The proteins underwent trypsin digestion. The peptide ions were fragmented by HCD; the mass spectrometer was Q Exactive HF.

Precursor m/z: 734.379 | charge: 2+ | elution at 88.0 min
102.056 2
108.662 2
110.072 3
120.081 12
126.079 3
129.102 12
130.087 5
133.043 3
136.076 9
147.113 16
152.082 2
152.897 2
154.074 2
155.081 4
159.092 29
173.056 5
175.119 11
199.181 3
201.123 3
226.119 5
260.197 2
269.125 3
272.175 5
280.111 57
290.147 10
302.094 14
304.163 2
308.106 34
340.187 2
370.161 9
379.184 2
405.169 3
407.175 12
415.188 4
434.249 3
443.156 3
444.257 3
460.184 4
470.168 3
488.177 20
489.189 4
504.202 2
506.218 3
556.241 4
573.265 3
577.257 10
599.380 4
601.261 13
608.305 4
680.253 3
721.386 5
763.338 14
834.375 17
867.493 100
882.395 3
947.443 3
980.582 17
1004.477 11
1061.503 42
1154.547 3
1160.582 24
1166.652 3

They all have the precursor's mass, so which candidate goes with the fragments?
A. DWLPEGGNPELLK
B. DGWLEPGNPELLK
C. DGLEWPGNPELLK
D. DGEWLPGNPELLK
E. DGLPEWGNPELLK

Answer: D

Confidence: 99%
Marked peaks:
ion	m/z
immonium E	102.056
y1-H2O	129.102
y1-NH3	130.087
y1	147.113
immonium W	159.092
b2	173.056
y2	260.197
int(PGN)	269.125
b3	302.094
int(PEL)	340.187
y8^2	434.249
a4	460.184
b4-H2O	470.168
b4	488.177
a5	573.265
y5	599.380
b5	601.261
int(PGNPEL)	608.305
y8	867.493
y9	980.582
y10	1166.652
Probable second peptide in the scan: C[+57.0215]FVGGLAWATDDR, 2+, precursor 734.34. Ions: y1 175.119, y2 290.147, b2 308.106, b3 407.175, y4 506.218, y5 577.257, y6 763.338, y7 834.375, y9 1004.477, y10 1061.503